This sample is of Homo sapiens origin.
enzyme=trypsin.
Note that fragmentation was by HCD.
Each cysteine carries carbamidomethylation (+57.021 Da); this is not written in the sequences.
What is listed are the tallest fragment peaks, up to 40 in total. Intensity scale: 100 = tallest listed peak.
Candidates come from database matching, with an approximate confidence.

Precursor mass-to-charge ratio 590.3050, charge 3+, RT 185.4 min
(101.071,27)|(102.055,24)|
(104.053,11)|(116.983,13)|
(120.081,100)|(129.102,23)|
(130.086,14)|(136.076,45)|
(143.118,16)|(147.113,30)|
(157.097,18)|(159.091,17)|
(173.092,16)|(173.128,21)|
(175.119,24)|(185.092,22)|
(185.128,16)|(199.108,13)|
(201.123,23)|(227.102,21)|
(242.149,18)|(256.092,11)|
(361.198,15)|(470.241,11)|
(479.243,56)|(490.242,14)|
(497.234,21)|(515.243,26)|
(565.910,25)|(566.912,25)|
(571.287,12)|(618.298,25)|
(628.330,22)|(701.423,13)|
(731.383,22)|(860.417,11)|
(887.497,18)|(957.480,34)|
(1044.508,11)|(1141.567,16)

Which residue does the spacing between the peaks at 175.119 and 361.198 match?
Between the peaks lies a gap of 186.079, matching tryptophan (W), for which the residue mass is 186.079.

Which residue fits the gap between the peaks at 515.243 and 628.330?
Taking the difference yields 113.087, in agreement with leucine or isoleucine (L/I), residue mass 113.084.

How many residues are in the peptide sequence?
Length: 16 residues.

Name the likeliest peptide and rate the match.
N[Deamidated]GTAGLIPSPELQEWR (high)

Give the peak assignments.
immonium Q 101.07
immonium E 102.06
immonium W 159.09
y1 175.12
internal AGL 242.15
b3-18 256.09
y2 361.20
y7-18(2+) 470.24
y7(2+) 479.24
y3 490.24
b6-18 497.23
b6 515.24
y9(2+) 571.29
y4 618.30
b7 628.33
y5 731.38
y6 860.42
y7 957.48
y8 1044.51
y9 1141.57

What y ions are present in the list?
y1, y2, y3, y4, y5, y6, y7, y8 and y9.

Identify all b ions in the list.
b6 and b7.

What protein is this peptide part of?
Peripheral plasma membrane protein CASK (CASK, O14936), residues 666 to 681.

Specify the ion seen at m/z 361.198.
The signal at m/z 361.198 is annotated y2: the last 2 residues (WR), charge 1+.